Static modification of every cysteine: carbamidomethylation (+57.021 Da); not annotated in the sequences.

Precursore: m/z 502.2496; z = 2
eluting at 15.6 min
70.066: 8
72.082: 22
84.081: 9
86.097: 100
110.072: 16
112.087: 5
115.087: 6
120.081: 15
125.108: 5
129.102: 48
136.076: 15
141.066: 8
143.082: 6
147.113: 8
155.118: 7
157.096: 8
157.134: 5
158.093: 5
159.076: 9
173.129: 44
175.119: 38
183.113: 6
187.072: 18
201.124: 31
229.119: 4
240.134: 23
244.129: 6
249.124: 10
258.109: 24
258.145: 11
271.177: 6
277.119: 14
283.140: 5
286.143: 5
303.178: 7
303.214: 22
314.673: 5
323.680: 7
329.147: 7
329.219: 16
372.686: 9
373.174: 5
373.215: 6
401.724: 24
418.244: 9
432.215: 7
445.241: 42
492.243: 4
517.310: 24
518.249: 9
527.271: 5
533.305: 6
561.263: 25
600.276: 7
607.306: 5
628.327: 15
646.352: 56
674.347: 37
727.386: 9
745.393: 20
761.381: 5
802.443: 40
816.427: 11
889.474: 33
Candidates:
1) ADAALEEQR at M+1 0.90
Matched intensity: 28% | Bonds covered: 6 of 8 | Residues the ladder does not order: A1-D2
Fragment annotation: 86.097 -> immonium L/I, 112.087 -> immonium R-NH3, 158.093 -> y1-NH3, 159.076 -> a2, 175.119 -> y1, 187.072 -> b2, 258.109 -> b3, 303.178 -> y2, 329.147 -> b4, 561.263 -> y4, 674.347 -> y5, 816.427 -> y7
Probable co-eluting peptide: LSGVEVDRK (2+, m/z 501.78): 147.113 -> y1, 201.124 -> b2, 258.145 -> b3, 303.214 -> y2, 418.244 -> y3, 517.310 -> y4, 646.352 -> y5, 802.443 -> y7, 889.474 -> y8

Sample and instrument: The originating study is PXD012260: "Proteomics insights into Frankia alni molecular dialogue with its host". Species sampled: Frankia alni ACN14a. Sample conditions: strain: ACN14a. The proteins underwent trypsin digestion. These spectra were measured on Q Exactive.